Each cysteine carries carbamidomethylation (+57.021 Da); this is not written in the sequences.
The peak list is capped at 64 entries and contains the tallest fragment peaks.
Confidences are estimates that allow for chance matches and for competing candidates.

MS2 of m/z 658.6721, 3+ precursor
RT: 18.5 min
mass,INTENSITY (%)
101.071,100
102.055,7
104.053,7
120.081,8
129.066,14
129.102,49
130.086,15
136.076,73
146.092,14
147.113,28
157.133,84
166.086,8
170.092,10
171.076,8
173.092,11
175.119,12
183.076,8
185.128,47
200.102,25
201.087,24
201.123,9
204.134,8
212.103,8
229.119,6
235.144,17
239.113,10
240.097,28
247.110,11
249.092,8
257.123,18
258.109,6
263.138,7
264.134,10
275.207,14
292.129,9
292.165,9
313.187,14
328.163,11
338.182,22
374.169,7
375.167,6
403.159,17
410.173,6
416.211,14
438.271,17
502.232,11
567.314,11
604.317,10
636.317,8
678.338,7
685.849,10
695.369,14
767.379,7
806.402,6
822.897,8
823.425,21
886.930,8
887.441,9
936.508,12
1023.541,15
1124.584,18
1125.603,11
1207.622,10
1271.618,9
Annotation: 101.07 is immonium Q | 102.06 is immonium E | 104.05 is immonium M | 129.10 is y1-H2O | 130.09 is y1-NH3 | 136.08 is immonium Y | 147.11 is y1 | 157.13 is a2 | 185.13 is b2 | 200.10 is internal-AQ | 201.12 is internal-SL | 235.14 is internal-YV-CO | 240.10 is internal-QE-H2O | 247.11 is internal-VM[Oxidation] | 257.12 is internal-QQ | 258.11 is internal-QE | 263.14 is internal-YV | 264.13 is internal-QY-CO | 275.21 is y2 | 292.13 is internal-QY | 292.17 is internal-YK | 313.19 is b3 | 328.16 is internal-AQQ | 410.17 is internal-YVM[Oxidation] | 438.27 is y3 | 567.31 is y4 | 604.32 is b5 | 636.32 is y10^2+ | 678.34 is y5-NH3 | 685.85 is y11^2+ | 695.37 is y5 | 767.38 is y12^2+ | 806.40 is y6-NH3 | 822.90 is y13-NH3^2+ | 823.43 is y6 | 886.93 is y14-NH3^2+ | 936.51 is y7 | 1023.54 is y8 | 1124.58 is y9 | 1207.62 is y10-CH4SO | 1271.62 is y10
Putative IDs:
* LAQQYVM[Oxidation]TSLQQEYKK, probability 0.99
Molecular formula: C87H140N22O28S
Calculated monoisotopic mass: 1972.9928 Da
Precursor error: +0.8 ppm
Matched intensity: 76%
Backbone bonds with an ion: 14 of 15
Protein match: Focal adhesion kinase 1 (PTK2, Q05397)
Taxon: Homo sapiens
Precursor neutral mass: 1972.994 Da

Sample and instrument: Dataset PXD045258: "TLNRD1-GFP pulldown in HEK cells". Biological source: Homo sapiens. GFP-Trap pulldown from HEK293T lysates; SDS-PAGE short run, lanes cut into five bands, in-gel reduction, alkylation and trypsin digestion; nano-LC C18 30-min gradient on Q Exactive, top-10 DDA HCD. Conditions of this sample: strain: HEK293T; material: cell lysate; genotype: transient expression of GFP; treatment: GFP bait (control); medium: DMEM with 10% fetal bovine serum; extract: GFP-Trap pulldown. For digestion, trypsin was used. The mass spectrometer used was Orbitrap Fusion Lumos, with HCD as the fragmentation method.